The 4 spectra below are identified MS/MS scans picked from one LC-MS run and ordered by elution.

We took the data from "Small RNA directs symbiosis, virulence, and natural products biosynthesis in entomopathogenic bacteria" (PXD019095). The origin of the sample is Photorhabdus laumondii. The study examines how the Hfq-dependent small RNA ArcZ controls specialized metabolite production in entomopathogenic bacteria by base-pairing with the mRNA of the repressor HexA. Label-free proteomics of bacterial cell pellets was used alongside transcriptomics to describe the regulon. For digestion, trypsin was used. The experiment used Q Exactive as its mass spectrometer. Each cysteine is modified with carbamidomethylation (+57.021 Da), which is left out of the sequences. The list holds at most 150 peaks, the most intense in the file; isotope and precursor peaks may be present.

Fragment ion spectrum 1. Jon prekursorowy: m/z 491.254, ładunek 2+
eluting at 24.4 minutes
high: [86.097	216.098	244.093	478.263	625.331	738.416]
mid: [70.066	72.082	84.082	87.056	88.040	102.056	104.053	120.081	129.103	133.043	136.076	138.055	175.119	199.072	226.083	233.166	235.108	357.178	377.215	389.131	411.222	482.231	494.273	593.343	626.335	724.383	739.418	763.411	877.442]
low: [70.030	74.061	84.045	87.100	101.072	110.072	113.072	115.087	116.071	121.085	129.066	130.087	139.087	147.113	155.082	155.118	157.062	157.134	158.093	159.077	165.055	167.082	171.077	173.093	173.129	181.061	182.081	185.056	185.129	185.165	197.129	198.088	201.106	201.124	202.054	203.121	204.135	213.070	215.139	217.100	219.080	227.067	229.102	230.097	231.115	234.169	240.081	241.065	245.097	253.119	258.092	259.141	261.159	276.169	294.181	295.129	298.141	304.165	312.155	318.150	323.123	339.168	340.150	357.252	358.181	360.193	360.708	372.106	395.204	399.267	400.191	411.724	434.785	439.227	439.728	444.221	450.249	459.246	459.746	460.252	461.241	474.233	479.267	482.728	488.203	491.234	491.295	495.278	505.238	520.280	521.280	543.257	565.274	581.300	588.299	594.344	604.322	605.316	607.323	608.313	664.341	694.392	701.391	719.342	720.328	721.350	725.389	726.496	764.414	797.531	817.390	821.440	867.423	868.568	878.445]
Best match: NELFTTTR (99%)
Identified fragments: y1 = 175.119, y2 = 276.169, y3 = 377.215, y4 = 478.263, y5 = 625.331, y6 = 738.416, b2 = 244.093, b3 = 357.178, y1-NH3 = 158.093, y2-NH3 = 259.141, y4-H2O = 460.252, y4-NH3 = 461.241, y5-H2O = 607.323, y5-H2O^2+ = 304.165, y6-H2O^2+ = 360.708, b2-H2O = 226.083, b2-NH3 = 227.067, b3-H2O = 339.168, b3-NH3 = 340.150, a1 = 87.056, a2 = 216.098, internal-LF-CO = 233.166, internal-LF = 261.159, Imm-T = 74.061, Imm-E-H2O = 84.045, Imm-L/I = 86.097, Imm-E = 102.056, Imm-F = 120.081, Imm-L/I 13C = 87.100, Imm-F 13C = 121.085, a2 13C = 217.100, internal-LF-CO 13C = 234.169, b2 13C = 245.097, b3 13C = 358.181, y4 13C = 479.267, y5 13C = 626.335, y6 13C = 739.418

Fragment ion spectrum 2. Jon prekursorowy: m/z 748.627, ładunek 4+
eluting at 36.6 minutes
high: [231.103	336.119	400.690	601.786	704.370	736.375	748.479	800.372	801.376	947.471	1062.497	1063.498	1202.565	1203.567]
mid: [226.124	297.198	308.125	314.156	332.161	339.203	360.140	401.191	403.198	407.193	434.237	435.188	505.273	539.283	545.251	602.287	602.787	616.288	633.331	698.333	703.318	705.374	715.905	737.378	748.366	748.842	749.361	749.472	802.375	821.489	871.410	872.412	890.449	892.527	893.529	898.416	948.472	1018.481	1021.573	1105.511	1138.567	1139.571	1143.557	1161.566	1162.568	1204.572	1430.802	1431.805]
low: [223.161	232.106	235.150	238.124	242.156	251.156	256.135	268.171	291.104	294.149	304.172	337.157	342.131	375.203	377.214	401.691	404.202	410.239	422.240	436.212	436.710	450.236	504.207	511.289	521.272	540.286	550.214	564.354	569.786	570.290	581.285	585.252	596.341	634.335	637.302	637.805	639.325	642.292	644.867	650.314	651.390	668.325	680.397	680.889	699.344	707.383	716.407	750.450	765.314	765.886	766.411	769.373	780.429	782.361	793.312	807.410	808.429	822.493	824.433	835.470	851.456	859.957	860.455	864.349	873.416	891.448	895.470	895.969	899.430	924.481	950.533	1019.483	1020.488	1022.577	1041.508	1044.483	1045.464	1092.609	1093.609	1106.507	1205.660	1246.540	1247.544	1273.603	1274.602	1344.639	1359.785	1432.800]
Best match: TEEPQIAEPAKPVASVAAPSFAPSAGGHM[+15.9949]K (99%)
Identified fragments: y2 = 294.149, y5 = 545.251, y6 = 616.288, y7 = 703.318, y8 = 800.372, y8^2+ = 400.690, y9 = 871.410, y9^2+ = 436.212, y10 = 1018.481, y11 = 1105.511, y12 = 1202.565, y12^2+ = 601.786, y13 = 1273.603, y13^2+ = 637.302, y14 = 1344.639, b3 = 360.140, b5 = 585.252, b6 = 698.333, b7 = 769.373, b8 = 898.416, b16^2+ = 824.433, b17^2+ = 859.957, b18^2+ = 895.470, y7-CH4SO = 639.325, y8-CH4SO = 736.375, y8-H2O = 782.361, y9-CH4SO = 807.410, y11-CH4SO = 1041.508, y12-CH4SO = 1138.567, y12-CH4SO^2+ = 569.786, y19-H2O^2+ = 890.449, b3-H2O = 342.131, internal-PSF = 332.161, internal-PQI = 339.203, internal-APSF = 403.198, internal-PQIA = 410.239, internal-PQIAE = 539.283, internal-PAKPVA = 564.354, y8^2+ 13C = 401.191, y8^2+ 13C2 = 401.691, internal-APSF 13C = 404.202, y9^2+ 13C = 436.710, internal-PQIAE 13C = 540.286, y12-CH4SO^2+ 13C = 570.290, y12^2+ 13C = 602.287, y12^2+ 13C2 = 602.787, y13^2+ 13C = 637.805, b6 13C = 699.344, y8-CH4SO 13C = 737.378, y8 13C = 801.376, y8 13C2 = 802.375, b17^2+ 13C = 860.455, y9 13C = 872.412, y9 13C2 = 873.416, b18^2+ 13C = 895.969, b8 13C = 899.430, y10 13C = 1019.483, y10 13C2 = 1020.488, y11 13C = 1106.507, y12-CH4SO 13C = 1139.571, y12 13C = 1203.567, y12 13C2 = 1204.572, y13 13C = 1274.602
Further peaks fit a co-eluting peptide: DGYVDGWAQAGTTR [z=2] - b3 = 336.119, y3 = 377.214, y4 = 434.237, b4 = 435.188, y5 = 505.273, b5 = 550.214, y6 = 633.331, y7 = 704.370, b7 = 793.312, b8 = 864.349, y9 = 947.471, y10 = 1062.497, y11 = 1161.566

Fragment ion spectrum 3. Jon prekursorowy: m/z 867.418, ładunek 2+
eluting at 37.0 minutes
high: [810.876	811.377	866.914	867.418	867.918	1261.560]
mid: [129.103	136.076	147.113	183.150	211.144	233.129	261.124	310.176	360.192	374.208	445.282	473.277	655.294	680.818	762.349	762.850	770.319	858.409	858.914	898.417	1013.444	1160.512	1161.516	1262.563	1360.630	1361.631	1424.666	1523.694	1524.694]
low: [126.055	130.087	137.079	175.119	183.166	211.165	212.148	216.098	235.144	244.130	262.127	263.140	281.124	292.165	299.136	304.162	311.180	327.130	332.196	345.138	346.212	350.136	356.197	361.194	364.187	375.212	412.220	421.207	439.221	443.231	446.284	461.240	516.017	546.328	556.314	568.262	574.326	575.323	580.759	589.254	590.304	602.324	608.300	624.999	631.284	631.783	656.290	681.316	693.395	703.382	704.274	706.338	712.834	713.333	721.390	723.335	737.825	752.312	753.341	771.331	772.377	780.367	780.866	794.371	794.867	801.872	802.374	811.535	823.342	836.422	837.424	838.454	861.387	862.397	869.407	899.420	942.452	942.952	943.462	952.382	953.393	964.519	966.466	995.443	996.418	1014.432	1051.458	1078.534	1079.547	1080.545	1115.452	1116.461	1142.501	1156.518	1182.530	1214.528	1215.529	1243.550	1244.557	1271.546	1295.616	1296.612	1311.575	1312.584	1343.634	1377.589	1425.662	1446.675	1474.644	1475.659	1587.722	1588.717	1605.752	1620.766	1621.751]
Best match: LPYVTFDKDSEEYK (99%)
Identified fragments: y1 = 147.113, y2 = 310.176, y3 = 439.221, y4 = 568.262, y5 = 655.294, y6 = 770.319, y7 = 898.417, y8 = 1013.444, y9 = 1160.512, y9^2+ = 580.759, y10 = 1261.560, y10^2+ = 631.284, y11 = 1360.630, y11^2+ = 680.818, y12 = 1523.694, y12^2+ = 762.349, y13^2+ = 810.876, b2 = 211.144, b3 = 374.208, b4 = 473.277, b5 = 574.326, b6 = 721.390, b7 = 836.422, b8 = 964.519, b9 = 1079.547, b11 = 1295.616, b12 = 1424.666, b12^2+ = 712.834, b13 = 1587.722, b13^2+ = 794.371, y1-H2O = 129.103, y1-NH3 = 130.087, y2-H2O = 292.165, y3-H2O = 421.207, y6-H2O = 752.312, y8-NH3 = 996.418, y9-H2O = 1142.501, y10-H2O = 1243.550, y12-H2O^2+ = 753.341, y13-H2O^2+ = 801.872, b3-H2O = 356.197, b5-H2O = 556.314, b6-H2O = 703.382, a2 = 183.150, a3 = 346.212, a4 = 445.282, a5 = 546.328, a6 = 693.395, prec-H2O^2+ = 858.409, prec^2+ = 867.418, internal-PY-CO = 233.129, internal-YV-CO = 235.144, internal-DK = 244.130, internal-PY = 261.124, internal-YV = 263.140, internal-PYV = 360.192, internal-YVT = 364.187, internal-PYVT = 461.240, internal-PYVTF = 608.300, internal-PYVTFD = 723.335, Imm-Y = 136.076, Imm-Y 13C = 137.079, b2 13C = 212.148, internal-PY 13C = 262.127, y2 13C = 311.180, internal-PYV 13C = 361.194, b3 13C = 375.212, a4 13C = 446.284, b5 13C = 575.323, y10^2+ 13C = 631.783, y5 13C = 656.290, y11^2+ 13C = 681.316, b12^2+ 13C = 713.333, y12^2+ 13C = 762.850, y6 13C = 771.331, b13^2+ 13C = 794.867, y13-H2O^2+ 13C = 802.374, y13^2+ 13C = 811.377, b7 13C = 837.424, prec-H2O^2+ 13C = 858.914, prec^2+ 13C = 867.918, y7 13C = 899.420, y8 13C = 1014.432, b9 13C = 1080.545, y9 13C = 1161.516, y10-H2O 13C = 1244.557, y10 13C = 1262.563, b11 13C = 1296.612, y11 13C = 1361.631, b12 13C = 1425.662, y12 13C = 1524.694, b13 13C = 1588.717

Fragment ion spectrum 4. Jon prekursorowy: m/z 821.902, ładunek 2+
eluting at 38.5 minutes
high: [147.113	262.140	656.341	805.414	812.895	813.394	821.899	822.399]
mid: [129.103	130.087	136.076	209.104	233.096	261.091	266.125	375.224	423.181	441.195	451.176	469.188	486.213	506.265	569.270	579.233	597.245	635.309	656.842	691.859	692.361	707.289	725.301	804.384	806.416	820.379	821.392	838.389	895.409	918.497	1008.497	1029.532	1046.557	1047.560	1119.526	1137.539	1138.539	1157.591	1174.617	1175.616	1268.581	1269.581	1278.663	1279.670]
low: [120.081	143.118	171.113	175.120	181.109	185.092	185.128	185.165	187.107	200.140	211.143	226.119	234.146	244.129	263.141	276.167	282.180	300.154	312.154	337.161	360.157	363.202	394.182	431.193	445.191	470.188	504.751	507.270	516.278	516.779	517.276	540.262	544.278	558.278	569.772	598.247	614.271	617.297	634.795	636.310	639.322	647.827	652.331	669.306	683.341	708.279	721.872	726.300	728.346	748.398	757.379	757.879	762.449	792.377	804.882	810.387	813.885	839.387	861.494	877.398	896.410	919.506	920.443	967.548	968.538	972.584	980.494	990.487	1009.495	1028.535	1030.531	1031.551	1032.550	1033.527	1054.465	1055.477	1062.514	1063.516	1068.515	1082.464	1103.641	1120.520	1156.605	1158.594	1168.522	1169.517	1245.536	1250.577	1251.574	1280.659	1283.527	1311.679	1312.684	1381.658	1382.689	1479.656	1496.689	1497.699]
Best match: EMAHQQIGIEMLDK (99%)
Identified fragments: y1 = 147.113, y2 = 262.140, y3 = 375.224, y4 = 506.265, y5 = 635.309, y6 = 748.398, y7 = 805.414, y8 = 918.497, y9 = 1046.557, y10 = 1174.617, y11 = 1311.679, y11^2+ = 656.341, y12^2+ = 691.859, y13^2+ = 757.379, b2 = 261.091, b4 = 469.188, b5 = 597.245, b6 = 725.301, b7 = 838.389, b8 = 895.409, b9 = 1008.497, b9^2+ = 504.751, b10 = 1137.539, b10^2+ = 569.270, b11 = 1268.581, b11^2+ = 634.795, b12 = 1381.658, b13 = 1496.689, y1-H2O = 129.103, y1-NH3 = 130.087, y2-H2O = 244.129, y5-H2O = 617.297, y9-NH3 = 1029.532, y10-H2O = 1156.605, y10-NH3 = 1157.591, y11-NH3^2+ = 647.827, y12-NH3^2+ = 683.341, b4-H2O = 451.176, b5-H2O = 579.233, b6-H2O = 707.289, b6-NH3 = 708.279, b8-H2O = 877.398, b9-H2O = 990.487, b10-H2O = 1119.526, b11-H2O = 1250.577, b13-NH3 = 1479.656, a2 = 233.096, a4 = 441.195, a7 = 810.387, a9 = 980.494, prec-H2O^2+ = 812.895, prec^2+ = 821.899, internal-IG-CO = 143.118, internal-IG = 171.113, internal-AH-CO = 181.109, internal-AH = 209.104, internal-HQ = 266.125, internal-GIE = 300.154, internal-AHQ = 337.161, internal-MLD = 360.157, internal-HQQ = 394.182, internal-GIEM = 431.193, internal-HQQI = 507.270, y2 13C = 263.141, b4 13C = 470.188, b10^2+ 13C = 569.772, b5 13C = 598.247, y5 13C = 636.310, y11^2+ 13C = 656.842, y12^2+ 13C = 692.361, b6 13C = 726.300, y13^2+ 13C = 757.879, y7 13C = 806.416, prec-H2O^2+ 13C = 813.394, prec-H2O^2+ 13C2 = 813.885, prec^2+ 13C = 822.399, b7 13C = 839.387, b8 13C = 896.410, y8 13C = 919.506, b9 13C = 1009.495, y9-NH3 13C = 1030.531, y9 13C = 1047.560, b10-H2O 13C = 1120.520, b10 13C = 1138.539, y10-NH3 13C = 1158.594, y10 13C = 1175.616, b11-H2O 13C = 1251.574, b11 13C = 1269.581, y11 13C = 1312.684, b13 13C = 1497.699